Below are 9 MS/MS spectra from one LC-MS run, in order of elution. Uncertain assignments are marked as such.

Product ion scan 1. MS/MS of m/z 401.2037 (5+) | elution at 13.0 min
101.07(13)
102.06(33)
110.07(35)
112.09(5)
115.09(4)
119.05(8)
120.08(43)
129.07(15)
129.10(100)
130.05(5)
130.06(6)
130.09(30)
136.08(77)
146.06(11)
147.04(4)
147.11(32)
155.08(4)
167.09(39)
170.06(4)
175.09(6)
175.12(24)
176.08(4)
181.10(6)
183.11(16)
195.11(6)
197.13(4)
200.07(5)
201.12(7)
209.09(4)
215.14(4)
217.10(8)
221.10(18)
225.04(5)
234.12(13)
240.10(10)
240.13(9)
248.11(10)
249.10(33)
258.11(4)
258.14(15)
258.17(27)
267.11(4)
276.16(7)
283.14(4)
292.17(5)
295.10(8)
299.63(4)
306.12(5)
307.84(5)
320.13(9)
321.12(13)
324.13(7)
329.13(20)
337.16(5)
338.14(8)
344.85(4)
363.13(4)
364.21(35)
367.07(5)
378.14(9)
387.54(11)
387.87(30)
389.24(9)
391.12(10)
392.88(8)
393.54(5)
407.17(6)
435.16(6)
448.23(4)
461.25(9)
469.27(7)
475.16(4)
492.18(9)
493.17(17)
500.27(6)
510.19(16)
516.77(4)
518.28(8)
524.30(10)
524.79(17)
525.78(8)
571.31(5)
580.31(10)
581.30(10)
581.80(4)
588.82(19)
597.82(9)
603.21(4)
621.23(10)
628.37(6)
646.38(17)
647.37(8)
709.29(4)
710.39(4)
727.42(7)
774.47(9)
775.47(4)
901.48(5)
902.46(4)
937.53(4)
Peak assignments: 101.07 imm Q, 102.06 imm E, 110.07 imm H, 129.10 y1-H2O, 130.09 y1-NH3, 136.08 imm Y, 147.11 y1, 258.14 y2-H2O, 276.16 y2, 320.13 b3-NH3, 337.16 b3, 389.24 y3, 469.27 y7++, 500.27 y4-H2O, 510.19 internal QHED, 518.28 y4, 524.30 y8-H2O++, 524.79 y8-NH3++, 588.82 y9-H2O++, 597.82 y9++, 628.37 y5-H2O, 646.38 y5, 647.37 y10++, 709.29 b6, 774.47 y6, 937.53 y7
Sequences that fit:
1) AQHEDQVEQYKKELEK	almost certain
Precursor error: +0.9 ppm; Explained intensity: 42%; Source protein: Prelamin-A/C (LMNA, P02545)

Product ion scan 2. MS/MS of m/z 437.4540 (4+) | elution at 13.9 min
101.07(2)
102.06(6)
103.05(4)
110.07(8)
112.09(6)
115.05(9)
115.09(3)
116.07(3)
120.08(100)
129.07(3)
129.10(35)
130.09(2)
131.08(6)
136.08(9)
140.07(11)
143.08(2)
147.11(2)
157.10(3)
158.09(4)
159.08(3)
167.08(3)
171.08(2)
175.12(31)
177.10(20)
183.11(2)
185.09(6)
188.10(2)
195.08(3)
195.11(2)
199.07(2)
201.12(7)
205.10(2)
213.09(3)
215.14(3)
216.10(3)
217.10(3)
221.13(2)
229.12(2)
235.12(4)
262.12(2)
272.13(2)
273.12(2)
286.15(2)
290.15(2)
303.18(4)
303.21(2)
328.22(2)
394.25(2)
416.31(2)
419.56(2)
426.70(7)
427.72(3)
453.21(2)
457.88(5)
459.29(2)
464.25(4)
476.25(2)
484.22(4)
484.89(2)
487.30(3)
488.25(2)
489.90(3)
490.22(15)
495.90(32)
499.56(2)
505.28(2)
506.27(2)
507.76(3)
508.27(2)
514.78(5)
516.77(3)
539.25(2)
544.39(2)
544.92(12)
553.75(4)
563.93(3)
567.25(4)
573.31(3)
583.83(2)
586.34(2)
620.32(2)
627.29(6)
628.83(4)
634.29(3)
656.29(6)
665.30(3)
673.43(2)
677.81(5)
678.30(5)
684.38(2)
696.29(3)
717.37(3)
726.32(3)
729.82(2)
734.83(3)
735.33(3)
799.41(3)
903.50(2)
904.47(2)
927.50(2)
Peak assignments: 102.06 imm E, 112.09 imm R-NH3, 115.05 b2, 120.08 imm F, 136.08 imm Y, 158.09 y1-NH3, 175.12 y1, 177.10 internal GF-CO, 188.10 internal NT-CO, 205.10 internal GF, 216.10 internal NT, 262.12 b3, 273.12 y2-NH3, 286.15 internal RE, 290.15 y2, 426.70 y6++, 453.21 y3, 457.88 y10+++, 484.22 y7++, 495.90 y11+++, 544.92 y12+++, 553.75 y8-NH3++, 563.93 y13+++, 567.25 y4, 627.29 y9-NH3++, 677.81 y10-NH3++, 696.29 y5, 734.83 y11-NH3++, 735.33 y11-NH3++ iso1
Sequences that fit:
1) GGFNTFRDRENYDR	almost certain
Precursor error: -0.1 ppm; Explained intensity: 53%; Source protein: Probable ATP-dependent RNA helicase DDX5 (DDX5, P17844)
Apparently also in the isolation window: KFTQVLEDDEKIRK, 4+, precursor 437.99. Ions: 147.11 y1, 303.21 y2, 505.28 b4, 544.39 y4, 673.43 y5, 903.50 y7

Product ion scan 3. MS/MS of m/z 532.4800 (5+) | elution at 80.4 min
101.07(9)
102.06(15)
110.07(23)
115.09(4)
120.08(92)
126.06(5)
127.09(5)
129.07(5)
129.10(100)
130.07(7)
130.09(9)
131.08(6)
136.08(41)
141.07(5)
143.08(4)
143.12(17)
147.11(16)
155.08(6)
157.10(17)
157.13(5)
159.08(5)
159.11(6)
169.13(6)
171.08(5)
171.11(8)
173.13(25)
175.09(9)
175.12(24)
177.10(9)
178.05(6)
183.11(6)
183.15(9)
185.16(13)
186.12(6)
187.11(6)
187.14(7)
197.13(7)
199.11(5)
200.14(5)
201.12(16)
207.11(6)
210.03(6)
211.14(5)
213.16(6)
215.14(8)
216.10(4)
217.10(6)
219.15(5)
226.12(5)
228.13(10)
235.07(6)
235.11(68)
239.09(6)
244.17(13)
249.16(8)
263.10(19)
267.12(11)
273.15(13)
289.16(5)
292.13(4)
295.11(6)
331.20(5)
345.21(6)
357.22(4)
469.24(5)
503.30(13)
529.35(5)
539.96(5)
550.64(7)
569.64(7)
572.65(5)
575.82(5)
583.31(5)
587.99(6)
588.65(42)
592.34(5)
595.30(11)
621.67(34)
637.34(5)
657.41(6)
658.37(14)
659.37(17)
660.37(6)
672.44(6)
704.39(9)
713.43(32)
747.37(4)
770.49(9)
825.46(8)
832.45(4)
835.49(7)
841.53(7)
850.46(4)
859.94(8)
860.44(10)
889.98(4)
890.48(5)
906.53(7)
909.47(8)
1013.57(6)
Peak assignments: 102.06 imm E, 110.07 imm H, 120.08 imm F, 171.08 b2-CH4SO, 175.12 y1, 216.10 internal SAG, 228.13 internal GLG, 235.07 b2, 289.16 y2, 292.13 internal GFS, 357.22 y6++, 469.24 b6-CH4SO, 503.30 y4, 550.64 y16+++, 575.82 y10++, 660.37 y19+++, 704.39 y13++, 713.43 y6, 825.46 y16++, 841.53 y7, 889.98 y17++, 890.48 y17++ iso1, 1013.57 y9
Sequences that fit:
1) M[Oxidation]SAGLGFSLEGGKGSLHGDKPLTINR	highly likely
Precursor error: +1.5 ppm; Explained intensity: 26%; Source protein: Pro-interleukin-16 (IL16, Q14005)

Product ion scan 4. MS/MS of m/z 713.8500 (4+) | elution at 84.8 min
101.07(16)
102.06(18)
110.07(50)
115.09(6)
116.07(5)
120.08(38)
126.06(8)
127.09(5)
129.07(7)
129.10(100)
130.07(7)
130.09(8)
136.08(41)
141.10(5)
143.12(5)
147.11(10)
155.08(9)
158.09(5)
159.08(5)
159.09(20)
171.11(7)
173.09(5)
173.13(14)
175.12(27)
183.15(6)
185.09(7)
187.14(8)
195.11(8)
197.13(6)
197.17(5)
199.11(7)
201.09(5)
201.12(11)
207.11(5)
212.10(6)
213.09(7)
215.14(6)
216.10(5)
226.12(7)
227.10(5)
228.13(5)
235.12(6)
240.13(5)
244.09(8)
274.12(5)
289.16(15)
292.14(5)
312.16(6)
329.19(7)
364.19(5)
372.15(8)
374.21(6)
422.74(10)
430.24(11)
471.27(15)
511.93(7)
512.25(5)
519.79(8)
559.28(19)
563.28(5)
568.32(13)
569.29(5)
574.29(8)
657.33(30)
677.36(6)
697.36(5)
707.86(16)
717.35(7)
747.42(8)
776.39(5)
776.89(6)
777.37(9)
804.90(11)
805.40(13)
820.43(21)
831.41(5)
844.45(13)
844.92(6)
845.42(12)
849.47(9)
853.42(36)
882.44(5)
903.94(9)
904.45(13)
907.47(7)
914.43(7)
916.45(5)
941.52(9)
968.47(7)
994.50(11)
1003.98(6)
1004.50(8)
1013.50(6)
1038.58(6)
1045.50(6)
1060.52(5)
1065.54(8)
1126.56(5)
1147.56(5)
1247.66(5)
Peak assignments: 101.07 imm Q, 102.06 imm E, 110.07 imm H, 158.09 y1-NH3, 159.09 imm W, 175.12 y1, 207.11 y4-NH3++, 292.14 internal PGH, 312.16 y3-NH3, 329.19 y3, 430.24 y4, 559.28 y5, 569.29 y15+++, 657.33 y11++, 707.86 y12++, 717.35 b6, 776.39 y13++, 776.89 y13++ iso1, 804.90 y14++, 805.40 y14++ iso1, 844.92 y15-NH3++, 845.42 b7, 853.42 y15++, 903.94 y16++, 904.45 y16++ iso1, 916.45 b8, 968.47 y17++, 1003.98 y18++, 1045.50 b9
Sequences that fit:
1) KLSSWDQAETPGHTPSLRWDETPGR selected as M+1	highly likely
Explained intensity: 36%; Source protein: Splicing factor 3B subunit 1 (SF3B1, O75533)

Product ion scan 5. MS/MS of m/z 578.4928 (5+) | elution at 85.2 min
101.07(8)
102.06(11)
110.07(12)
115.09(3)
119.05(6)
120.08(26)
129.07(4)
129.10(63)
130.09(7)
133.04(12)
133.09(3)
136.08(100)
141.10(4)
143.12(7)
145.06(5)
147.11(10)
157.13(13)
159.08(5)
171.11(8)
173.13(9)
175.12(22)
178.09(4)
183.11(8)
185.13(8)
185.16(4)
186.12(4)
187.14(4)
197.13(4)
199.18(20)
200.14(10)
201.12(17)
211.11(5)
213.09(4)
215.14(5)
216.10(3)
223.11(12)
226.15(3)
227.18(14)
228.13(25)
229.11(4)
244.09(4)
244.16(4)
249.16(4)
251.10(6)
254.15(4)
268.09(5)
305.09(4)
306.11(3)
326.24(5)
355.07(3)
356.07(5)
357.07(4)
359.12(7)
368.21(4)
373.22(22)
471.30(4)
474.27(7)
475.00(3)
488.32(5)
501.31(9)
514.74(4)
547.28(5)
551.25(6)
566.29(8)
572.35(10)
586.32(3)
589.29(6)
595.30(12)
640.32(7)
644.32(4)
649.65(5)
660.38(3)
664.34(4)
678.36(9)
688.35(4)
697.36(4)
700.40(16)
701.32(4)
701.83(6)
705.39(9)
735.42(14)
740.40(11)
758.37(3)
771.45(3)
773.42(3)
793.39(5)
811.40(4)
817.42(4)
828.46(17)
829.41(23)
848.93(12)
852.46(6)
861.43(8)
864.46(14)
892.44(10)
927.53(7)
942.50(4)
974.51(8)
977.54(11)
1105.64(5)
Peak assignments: 102.06 imm E, 133.04 imm C(cam), 136.08 imm Y, 175.12 y1, 183.11 b2-NH3, 200.14 b2, 244.09 internal N[Deamidated]GA, 254.15 b3-NH3, 305.09 internal SGC[Carbamidomethyl], 359.12 internal N[Deamidated]GAD, 368.21 y6++, 373.22 y3, 471.30 b5, 501.31 y4, 547.28 y13+++, 566.29 y14+++, 572.35 y5, 586.32 b6, 595.30 y15+++, 649.65 y16+++, 660.38 y11++, 735.42 y6, 740.40 y12++, 811.40 b9-H2O, 829.41 b9, 848.93 y14++, 864.46 y7, 892.44 y15++, 942.50 b10, 977.54 y8, 1105.64 y9
Sequences that fit:
1) AKASLN[Deamidated]GADIYSGC[Carbamidomethyl]C[Carbamidomethyl]TLKIEYAKPTR	almost certain
Precursor error: +2.4 ppm; Explained intensity: 41%; Source protein: Heterogeneous nuclear ribonucleoprotein L (HNRNPL, P14866)

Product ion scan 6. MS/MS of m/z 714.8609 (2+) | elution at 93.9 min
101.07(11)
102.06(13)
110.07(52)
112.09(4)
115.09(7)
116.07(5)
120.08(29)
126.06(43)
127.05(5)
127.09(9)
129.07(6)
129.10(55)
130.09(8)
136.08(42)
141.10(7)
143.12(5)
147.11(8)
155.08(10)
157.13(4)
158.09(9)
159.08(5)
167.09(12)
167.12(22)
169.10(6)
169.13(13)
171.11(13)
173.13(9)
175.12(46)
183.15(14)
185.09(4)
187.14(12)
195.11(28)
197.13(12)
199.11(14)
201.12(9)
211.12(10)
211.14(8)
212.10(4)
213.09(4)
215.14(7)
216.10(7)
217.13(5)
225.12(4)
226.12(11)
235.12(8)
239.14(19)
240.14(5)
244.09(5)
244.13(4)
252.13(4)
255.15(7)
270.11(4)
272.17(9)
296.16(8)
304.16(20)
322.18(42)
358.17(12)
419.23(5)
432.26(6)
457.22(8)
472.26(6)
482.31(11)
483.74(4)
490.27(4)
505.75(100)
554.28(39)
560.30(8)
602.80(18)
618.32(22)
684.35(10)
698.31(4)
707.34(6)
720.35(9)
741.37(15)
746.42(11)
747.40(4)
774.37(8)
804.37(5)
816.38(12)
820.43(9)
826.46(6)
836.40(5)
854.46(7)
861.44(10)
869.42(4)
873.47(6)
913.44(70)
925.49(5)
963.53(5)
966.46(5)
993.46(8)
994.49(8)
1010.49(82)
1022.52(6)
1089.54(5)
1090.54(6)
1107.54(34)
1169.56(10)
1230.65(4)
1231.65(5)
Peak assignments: 101.07 imm Q, 102.06 imm E, 112.09 imm R-NH3, 158.09 y1-NH3, 175.12 y1, 197.13 a2, 225.12 b2, 296.16 internal PPT, 304.16 y2, 322.18 b3, 358.17 y6++, 419.23 b4, 457.22 y8++, 490.27 internal PPPPT, 505.75 y9++, 554.28 y10++, 602.80 y11++, 698.31 y6-NH3, 816.38 y7, 913.44 y8, 993.46 y9-NH3, 1010.49 y9, 1107.54 y10
Sequences that fit:
1) [Gln->pyro-Glu]-QLPPPPTPANEER	almost certain
Precursor error: +1.9 ppm; Explained intensity: 41%; Source protein: Actin nucleation-promoting factor WAS (WAS, P42768)

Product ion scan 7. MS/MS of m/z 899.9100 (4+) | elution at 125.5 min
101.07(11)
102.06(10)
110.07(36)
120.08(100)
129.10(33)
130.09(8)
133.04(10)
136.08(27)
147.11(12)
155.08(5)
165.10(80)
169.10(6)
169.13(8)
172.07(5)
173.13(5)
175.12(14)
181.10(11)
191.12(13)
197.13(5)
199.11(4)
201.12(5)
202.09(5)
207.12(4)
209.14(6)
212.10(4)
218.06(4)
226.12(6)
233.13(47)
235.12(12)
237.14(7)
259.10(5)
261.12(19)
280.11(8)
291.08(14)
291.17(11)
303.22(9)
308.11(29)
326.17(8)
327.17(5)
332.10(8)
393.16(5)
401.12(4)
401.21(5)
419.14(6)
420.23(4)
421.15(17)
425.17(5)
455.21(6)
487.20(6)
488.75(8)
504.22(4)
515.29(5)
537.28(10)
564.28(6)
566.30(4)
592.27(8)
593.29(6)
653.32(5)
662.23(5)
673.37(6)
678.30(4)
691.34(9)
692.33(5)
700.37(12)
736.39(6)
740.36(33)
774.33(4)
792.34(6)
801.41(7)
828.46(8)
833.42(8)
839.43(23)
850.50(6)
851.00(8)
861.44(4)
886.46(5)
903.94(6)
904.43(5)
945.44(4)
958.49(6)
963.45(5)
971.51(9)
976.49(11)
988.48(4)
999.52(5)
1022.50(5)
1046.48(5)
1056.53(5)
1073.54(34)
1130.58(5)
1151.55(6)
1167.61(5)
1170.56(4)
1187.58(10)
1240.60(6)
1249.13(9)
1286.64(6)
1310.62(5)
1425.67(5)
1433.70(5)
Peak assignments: 101.07 imm Q, 102.06 imm E, 110.07 imm H, 120.08 imm F, 129.10 y1-H2O, 130.09 y1-NH3, 133.04 imm C(cam), 136.08 imm Y, 147.11 y1, 169.13 internal PV-CO, 172.07 internal GN, 173.13 internal SL-CO, 197.13 internal PV, 201.12 internal SL, 207.12 internal PH-CO, 209.14 internal HV-CO, 212.10 internal NP, 218.06 internal C[Carbamidomethyl]G, 233.13 internal PY-CO, 235.12 internal PH, 237.14 internal HV, 259.10 internal GNS, 261.12 internal PY, 280.11 a2, 291.17 y3, 308.11 b2, 326.17 internal PVE, 327.17 y6++, 332.10 internal C[Carbamidomethyl]GN, 401.21 y4-H2O, 419.14 internal C[Carbamidomethyl]GNS, 421.15 internal C[Carbamidomethyl]PY, 455.21 internal PVEE, 488.75 y9++, 537.28 y10++, 566.30 y5, 592.27 internal PVEEH, 653.32 y6, 691.34 internal PVEEHV, 740.36 y7, 839.43 y8, 904.43 y17++, 976.49 y9, 1022.50 y19++, 1073.54 y10, 1151.55 y21++, 1170.56 y11-NH3, 1187.58 y11, 1240.60 y23-H2O++, 1286.64 y12
Sequences that fit:
1) FC[Carbamidomethyl]PYC[Carbamidomethyl]GNSLPVEEHVGSQ[Deamidated]TFVNPHVSSFQGSK	more likely than not
2) FC[Carbamidomethyl]PYC[Carbamidomethyl]GN[Deamidated]SLPVEEHVGSQTFVNPHVSSFQGSK	less likely
These differ only in where the modification sits.
Source protein: Serine/threonine-protein kinase VRK3 (VRK3, Q8IV63)

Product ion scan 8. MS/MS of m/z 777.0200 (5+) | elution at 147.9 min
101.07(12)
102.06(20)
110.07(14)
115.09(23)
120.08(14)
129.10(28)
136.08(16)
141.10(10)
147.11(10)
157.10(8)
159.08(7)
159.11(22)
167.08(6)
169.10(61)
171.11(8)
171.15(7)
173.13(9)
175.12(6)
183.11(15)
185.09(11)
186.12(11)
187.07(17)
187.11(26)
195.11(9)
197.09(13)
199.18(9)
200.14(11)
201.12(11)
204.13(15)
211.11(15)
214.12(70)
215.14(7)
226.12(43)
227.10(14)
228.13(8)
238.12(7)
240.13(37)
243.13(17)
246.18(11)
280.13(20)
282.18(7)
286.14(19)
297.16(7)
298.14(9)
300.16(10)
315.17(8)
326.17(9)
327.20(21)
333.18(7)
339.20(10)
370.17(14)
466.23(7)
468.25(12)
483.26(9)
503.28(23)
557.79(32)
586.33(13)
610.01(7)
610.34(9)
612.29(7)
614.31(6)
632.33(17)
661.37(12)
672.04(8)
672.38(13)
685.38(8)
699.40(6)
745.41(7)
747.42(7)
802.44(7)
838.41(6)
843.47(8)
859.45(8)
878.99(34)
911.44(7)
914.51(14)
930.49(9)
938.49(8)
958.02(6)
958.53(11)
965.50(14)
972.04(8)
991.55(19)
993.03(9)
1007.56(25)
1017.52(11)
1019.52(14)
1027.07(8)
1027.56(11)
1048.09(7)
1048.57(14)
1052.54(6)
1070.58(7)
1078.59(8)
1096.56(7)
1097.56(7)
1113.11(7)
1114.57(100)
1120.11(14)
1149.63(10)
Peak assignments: 101.07 imm Q, 102.06 imm E, 110.07 imm H, 129.10 y1-H2O, 147.11 y1, 159.11 a2, 169.10 b2-H2O, 186.12 y2-H2O, 187.11 b2, 204.13 y2, 240.13 b3-H2O, 280.13 internal APE-H2O, 297.16 internal QAP, 298.14 internal APE, 300.16 internal IEG, 315.17 y3-H2O, 326.17 internal PEV, 333.18 y3, 339.20 internal PQL, 370.17 internal PSAN, 466.23 b5-H2O, 468.25 internal PQLE, 483.26 internal PSANI, 503.28 y5, 557.79 y11++, 614.31 y6-H2O, 632.33 y6, 672.04 b21+++, 672.38 b21+++ iso1, 745.41 y7, 859.45 y8, 930.49 y9, 972.04 b20++, 1007.56 b21++, 1017.52 y10, 1096.56 y11-H2O, 1097.56 y11-NH3, 1114.57 y11, 1120.11 b23++
Sequences that fit:
1) VSAPEVSVGHKGGKPGLTIQAPQLEVSVPSANIEGLEGK selected as M+1	more likely than not
2) VSAPEVSVGHKGGKPGLTIQAPQ[Deamidated]LEVSVPSANIEGLEGK	less likely
The extra dalton could be deamidation or an isotope peak.
Source protein: Neuroblast differentiation-associated protein AHNAK (AHNAK, Q09666)

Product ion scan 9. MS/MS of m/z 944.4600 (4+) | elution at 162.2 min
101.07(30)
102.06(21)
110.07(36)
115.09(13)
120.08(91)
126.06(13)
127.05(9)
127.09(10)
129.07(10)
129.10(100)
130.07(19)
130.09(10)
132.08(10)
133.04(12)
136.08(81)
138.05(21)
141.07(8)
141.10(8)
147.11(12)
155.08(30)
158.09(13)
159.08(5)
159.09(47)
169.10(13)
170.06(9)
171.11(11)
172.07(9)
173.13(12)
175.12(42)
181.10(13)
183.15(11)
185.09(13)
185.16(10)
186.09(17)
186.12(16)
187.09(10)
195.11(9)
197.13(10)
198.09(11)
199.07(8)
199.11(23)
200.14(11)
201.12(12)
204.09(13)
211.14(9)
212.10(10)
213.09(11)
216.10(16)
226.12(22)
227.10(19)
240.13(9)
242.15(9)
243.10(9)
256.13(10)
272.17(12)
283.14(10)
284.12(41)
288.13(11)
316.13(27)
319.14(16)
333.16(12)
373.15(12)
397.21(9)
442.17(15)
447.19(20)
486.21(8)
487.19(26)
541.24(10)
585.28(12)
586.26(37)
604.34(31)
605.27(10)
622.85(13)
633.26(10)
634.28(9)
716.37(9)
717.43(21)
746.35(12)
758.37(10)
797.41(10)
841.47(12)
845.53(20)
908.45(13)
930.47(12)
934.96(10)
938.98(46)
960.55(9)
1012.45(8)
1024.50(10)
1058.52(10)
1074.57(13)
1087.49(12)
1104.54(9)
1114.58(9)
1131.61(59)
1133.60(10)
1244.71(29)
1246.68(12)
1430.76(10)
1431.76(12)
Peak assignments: 101.07 a1, 102.06 imm E, 120.08 imm F, 127.09 internal PG-CO, 133.04 imm C(cam), 136.08 imm Y, 155.08 internal PG, 158.09 a2, 159.09 imm W, 171.11 internal VA, 172.07 internal GN, 173.13 internal IS-CO, 175.12 y1, 183.15 internal LP-CO, 186.09 b2, 186.12 y3-H2O++, 198.09 internal TN-H2O, 201.12 internal IS, 211.14 internal LP, 216.10 internal TN, 242.15 internal QL, 284.12 internal PGE, 316.13 b3-NH3, 319.14 internal FGN, 333.16 b3, 373.15 b4-NH3, 397.21 internal LPGE, 447.19 internal PGEY, 486.21 b5-H2O, 487.19 b5-NH3, 585.28 b6-H2O, 586.26 b6-NH3, 604.34 y5, 622.85 y11++, 633.26 internal PGEYW, 717.43 y6, 746.35 internal PGEYWL, 797.41 y13++, 845.53 y7, 930.47 y16-NH3++, 938.98 y16++, 960.55 y8, 1087.49 b11-H2O, 1114.58 y10-NH3, 1131.61 y10, 1244.71 y11, 1430.76 y12, 1431.76 y12 iso1
Sequences that fit:
1) QGFGNVATNTDGKNYC[Carbamidomethyl]GLPGEYWLGNDKISQLTR selected as M+1	highly likely
Explained intensity: 60%; Source protein: Fibrinogen beta chain (FGB, P02675)

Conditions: Sample species: Homo sapiens. Sample details: material: peripheral blood mononuclear cells; treatment: inflammatory stimulation; extract: nuclear proteins; method: Q Exactive LC-MS/MS. Digestion enzyme: trypsin. Note that fragmentation was by HCD.